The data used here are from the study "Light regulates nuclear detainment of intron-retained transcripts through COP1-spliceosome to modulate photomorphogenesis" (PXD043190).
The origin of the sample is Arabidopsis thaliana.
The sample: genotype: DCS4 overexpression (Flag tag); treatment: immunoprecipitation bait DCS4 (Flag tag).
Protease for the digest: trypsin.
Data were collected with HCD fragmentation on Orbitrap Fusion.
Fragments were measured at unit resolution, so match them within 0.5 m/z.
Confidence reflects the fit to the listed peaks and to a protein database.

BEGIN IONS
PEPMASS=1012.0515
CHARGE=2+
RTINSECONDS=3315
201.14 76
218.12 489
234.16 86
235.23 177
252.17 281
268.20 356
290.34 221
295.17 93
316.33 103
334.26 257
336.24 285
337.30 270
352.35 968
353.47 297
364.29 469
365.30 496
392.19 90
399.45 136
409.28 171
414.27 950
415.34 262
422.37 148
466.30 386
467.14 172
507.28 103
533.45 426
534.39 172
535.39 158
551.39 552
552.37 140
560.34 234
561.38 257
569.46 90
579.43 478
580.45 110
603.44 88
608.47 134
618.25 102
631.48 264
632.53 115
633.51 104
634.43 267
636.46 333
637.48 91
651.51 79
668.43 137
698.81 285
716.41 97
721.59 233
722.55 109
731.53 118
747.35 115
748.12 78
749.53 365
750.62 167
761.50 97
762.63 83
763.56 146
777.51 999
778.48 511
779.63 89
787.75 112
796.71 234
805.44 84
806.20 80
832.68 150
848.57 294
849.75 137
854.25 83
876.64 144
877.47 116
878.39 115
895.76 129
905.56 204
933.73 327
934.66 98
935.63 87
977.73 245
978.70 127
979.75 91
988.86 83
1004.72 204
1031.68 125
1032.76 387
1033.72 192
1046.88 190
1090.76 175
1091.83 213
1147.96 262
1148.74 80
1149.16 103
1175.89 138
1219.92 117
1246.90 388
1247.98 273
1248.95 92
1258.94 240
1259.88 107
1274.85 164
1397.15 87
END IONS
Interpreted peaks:
777.51,y7
352.35,b3
414.27,y4
551.39,y5
778.48,y7 iso1
218.12,y2
579.43,b6
533.45,y5-H2O
1246.90,b13
466.30,b5
749.53,b8
636.46,b7
933.73,y9
353.47,b3 iso1
848.57,b9
1247.98,b13 iso1
415.34,y4 iso1
561.38,b6-H2O
334.26,b3-H2O
977.73,b10
721.59,a8
1090.76,b11
409.28,b4
750.62,b8 iso1
1274.85,y12
876.64,y8
552.37,y5 iso1
849.75,b9 iso1
608.47,a7
978.70,b10 iso1
731.53,b8-H2O
580.45,b6 iso1
934.66,y9 iso1
637.48,b7 iso1
201.14,y2-NH3
Hits: {"TIHGGIGLVELGVPEHPVAQ": "very high, 99%"}
Formula: C91H147N25O27
Monoisotopic mass: 2022.0898 Da
Error: -0.7 ppm
Explained intensity: 51%
Bonds covered: 14 of 19
Measured neutral mass: 2022.088 Da
Order not fixed by the main ion series: T1-H3, P14-E15, P17-V18, A19-Q20